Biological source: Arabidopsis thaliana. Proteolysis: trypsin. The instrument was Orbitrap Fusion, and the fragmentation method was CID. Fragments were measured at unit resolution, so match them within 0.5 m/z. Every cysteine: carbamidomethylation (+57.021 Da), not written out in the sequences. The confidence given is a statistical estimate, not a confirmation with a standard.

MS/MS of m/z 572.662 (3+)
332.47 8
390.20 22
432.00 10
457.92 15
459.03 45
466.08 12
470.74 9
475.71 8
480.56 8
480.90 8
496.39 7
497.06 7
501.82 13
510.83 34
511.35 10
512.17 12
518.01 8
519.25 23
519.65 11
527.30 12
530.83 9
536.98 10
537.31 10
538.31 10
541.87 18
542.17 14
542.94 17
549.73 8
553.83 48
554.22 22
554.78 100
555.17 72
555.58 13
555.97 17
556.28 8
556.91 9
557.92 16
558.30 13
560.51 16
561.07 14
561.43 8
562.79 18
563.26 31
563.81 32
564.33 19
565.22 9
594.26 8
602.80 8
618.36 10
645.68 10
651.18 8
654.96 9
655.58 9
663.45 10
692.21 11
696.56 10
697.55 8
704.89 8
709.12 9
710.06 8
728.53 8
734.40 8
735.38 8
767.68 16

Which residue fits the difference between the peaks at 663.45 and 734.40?
A difference of 70.95 is observed; it matches alanine (A), residue mass 71.04.

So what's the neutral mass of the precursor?
Neutral mass: 1714.964 Da; formula: (m/z − 1.00728) × 3.

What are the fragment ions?
y3 +SQR at 390.20; y6 +SSV at 663.45; y6^2 at 332.47; y7 +A at 734.40; y8^2 +Q at 432.00; y10^2 +AS at 510.83; y12^2 +AL at 602.80; y14^2 +VL at 709.12; b7 at 696.56; b11^2 at 527.30

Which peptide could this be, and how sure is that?
VSLVLALASQASSVSQR
How sure: near certain, 99%
Lower-ranked matches: none close

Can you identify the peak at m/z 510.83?
m/z 510.83 is due to y10^2, that is, the last 10 residues (ASQASSVSQR), charge 2+.

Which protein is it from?
Heme-binding-like protein At3g10130, chloroplastic (At3g10130, Q9SR77), residues 64 to 80 (shared; other genes: 2).

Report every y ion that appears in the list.
y3, y6, y7, y8, y10, y12 and y14.

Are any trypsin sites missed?
None.